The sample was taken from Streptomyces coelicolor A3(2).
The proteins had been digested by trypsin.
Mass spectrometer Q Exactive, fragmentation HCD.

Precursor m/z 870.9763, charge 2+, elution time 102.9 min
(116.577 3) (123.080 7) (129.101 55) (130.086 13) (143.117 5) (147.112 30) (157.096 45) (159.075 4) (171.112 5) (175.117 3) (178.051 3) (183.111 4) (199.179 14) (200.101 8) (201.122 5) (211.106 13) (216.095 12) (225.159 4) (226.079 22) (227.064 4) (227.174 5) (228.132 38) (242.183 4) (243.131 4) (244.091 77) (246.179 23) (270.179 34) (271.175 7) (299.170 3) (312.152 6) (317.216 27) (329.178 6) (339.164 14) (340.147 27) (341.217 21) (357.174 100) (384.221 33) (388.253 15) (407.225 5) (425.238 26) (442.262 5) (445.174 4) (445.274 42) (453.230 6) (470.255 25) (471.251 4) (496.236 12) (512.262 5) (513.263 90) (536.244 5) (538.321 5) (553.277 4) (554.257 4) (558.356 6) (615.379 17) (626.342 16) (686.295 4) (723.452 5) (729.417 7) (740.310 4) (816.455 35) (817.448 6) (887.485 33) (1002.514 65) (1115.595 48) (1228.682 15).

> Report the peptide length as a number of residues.
17 residues.

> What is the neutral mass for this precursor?
The calculation (m/z − 1.00728) × 2 returns 1739.938 Da.

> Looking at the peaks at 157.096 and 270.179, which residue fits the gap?
The interval measures 113.083 and matches leucine or isoleucine (L/I), residue mass 113.084.

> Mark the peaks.
147.112: y(1) +K
246.179: y(2) +V
317.216: y(3) +A
388.253: y(4) +A
445.274: y(5) +G
558.356: y(6) +L
615.379: y(7) +G
729.417: y(8) +N
816.455: y(9) +S
887.485: y(10) +A
1002.514: y(11) +D
1115.595: y(12) +L
1228.682: y(13) +L
157.096: b(1) +[Carbamyl]-L
270.179: b(2) +L
384.221: b(3) +N
513.263: b(4) +E
626.342: b(5) +L
130.086: y(1)-NH3
496.236: b(4)-NH3
129.101: a(1)
242.183: a(2)
143.117: internal-GL-CO
159.075: internal-AS
171.112: internal-GL
199.179: internal-LL-CO
200.101: internal-GAA
216.095: internal-NE-CO
226.079: internal-NE-H2O
227.174: internal-LL
228.132: internal-LN
243.131: internal-EL
244.091: internal-NE
299.170: internal-GLGA
339.164: internal-LNE-H2O
357.174: internal-LNE
470.255: internal-LNEL

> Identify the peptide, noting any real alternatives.
[Carbamyl]-LLNELLDASNGLGAAVK
Certainty: very likely, 90%
Also possible: none found

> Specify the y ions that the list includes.
y1, y2, y3, y4, y5, y6, y7, y8, y9, y10, y11, y12 and y13.

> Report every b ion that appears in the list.
b1, b2, b3, b4 and b5.